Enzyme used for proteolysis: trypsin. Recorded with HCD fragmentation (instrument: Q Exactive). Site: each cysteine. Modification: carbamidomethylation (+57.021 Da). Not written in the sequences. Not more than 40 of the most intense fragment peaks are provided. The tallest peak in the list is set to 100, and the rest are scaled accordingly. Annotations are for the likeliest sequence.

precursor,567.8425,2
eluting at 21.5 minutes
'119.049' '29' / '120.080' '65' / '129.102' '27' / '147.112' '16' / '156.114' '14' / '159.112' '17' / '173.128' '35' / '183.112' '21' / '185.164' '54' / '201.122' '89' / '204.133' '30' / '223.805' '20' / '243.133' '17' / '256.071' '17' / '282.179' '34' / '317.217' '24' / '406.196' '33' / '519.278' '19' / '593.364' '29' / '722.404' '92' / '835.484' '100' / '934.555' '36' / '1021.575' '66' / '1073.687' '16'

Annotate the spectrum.
y1-H2O	129.10
y1	147.11
a2	173.13
b2-H2O	183.11
b2	201.12
y2	204.13
int. IE	243.13
b3-H2O	282.18
y3	317.22
int. IEY	406.20
int. IEYL	519.28
y5	593.36
y6	722.40
y7	835.48
y8	934.56

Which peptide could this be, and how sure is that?
ISVIEYLLGK (confidence 0.99)

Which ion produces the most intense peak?
The signal at m/z 835.484 corresponds to y7, namely the last 7 residues (IEYLLGK), charge 1+.

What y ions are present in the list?
y1, y2, y3, y5, y6, y7 and y8.